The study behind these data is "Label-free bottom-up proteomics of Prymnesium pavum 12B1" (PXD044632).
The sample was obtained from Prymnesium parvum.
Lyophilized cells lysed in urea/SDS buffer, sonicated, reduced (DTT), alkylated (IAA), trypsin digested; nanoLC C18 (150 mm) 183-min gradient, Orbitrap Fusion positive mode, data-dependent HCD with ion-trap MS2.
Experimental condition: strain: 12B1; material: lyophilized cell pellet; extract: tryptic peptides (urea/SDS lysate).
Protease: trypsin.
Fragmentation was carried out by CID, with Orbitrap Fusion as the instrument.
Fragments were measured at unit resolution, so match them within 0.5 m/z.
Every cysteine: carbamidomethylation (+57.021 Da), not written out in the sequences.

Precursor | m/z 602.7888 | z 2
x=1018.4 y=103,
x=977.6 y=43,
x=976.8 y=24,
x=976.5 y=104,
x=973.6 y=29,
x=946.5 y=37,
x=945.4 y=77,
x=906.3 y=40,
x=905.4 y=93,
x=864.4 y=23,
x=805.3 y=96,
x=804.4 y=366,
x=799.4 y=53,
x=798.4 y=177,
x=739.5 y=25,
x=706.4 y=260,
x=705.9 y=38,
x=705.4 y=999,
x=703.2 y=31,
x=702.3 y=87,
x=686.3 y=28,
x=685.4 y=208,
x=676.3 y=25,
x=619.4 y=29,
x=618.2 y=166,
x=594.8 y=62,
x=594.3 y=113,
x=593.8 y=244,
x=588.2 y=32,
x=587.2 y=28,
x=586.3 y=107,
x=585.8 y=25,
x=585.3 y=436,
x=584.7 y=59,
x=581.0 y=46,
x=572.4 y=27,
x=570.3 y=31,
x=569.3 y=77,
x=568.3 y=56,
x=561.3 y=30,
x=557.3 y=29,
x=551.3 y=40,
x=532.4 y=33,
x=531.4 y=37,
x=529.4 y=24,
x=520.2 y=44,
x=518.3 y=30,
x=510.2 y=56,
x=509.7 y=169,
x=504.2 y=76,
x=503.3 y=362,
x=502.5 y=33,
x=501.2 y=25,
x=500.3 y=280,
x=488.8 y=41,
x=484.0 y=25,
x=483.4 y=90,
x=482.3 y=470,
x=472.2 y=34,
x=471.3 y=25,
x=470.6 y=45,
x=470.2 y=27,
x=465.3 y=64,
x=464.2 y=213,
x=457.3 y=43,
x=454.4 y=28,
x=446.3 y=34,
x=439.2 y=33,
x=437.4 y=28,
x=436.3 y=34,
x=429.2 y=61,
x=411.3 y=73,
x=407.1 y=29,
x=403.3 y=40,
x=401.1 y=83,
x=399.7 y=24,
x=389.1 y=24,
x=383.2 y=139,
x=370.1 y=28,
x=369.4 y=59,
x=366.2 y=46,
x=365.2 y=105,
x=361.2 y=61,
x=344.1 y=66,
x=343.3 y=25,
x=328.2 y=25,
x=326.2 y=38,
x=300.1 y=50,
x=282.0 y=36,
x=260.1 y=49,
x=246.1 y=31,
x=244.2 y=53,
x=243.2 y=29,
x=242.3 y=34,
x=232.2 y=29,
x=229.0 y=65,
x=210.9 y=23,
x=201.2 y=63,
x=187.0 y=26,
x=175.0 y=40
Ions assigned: 175.0 y1, 201.2 a2, 232.2 y2, 300.1 b3, 383.2 b4-18, 401.1 b4, 482.3 b5-18, 483.4 b5-18 isotope, 500.3 b5, 501.2 b5 isotope, 503.3 y5, 504.2 y5 isotope, 569.3 b6-18, 570.3 b6-18 isotope, 593.8 parent-18(2+), 618.2 y6, 702.3 b7, 703.2 b7 isotope, 705.4 y7, 804.4 y8, 805.3 y8 isotope, 905.4 y9, 906.3 y9 isotope, 976.5 y10
Call: EVATVSDPSSGR
Match probability: 99%
PTMs: none; Monoisotopic mass: 1203.5731 Da; Mass error: -8.4 ppm; Intensity explained: 48%; Cleavages seen: 8 of 11; Precursor neutral mass: 1203.563 Da; Order taken from the database: E1-V2, P8-S10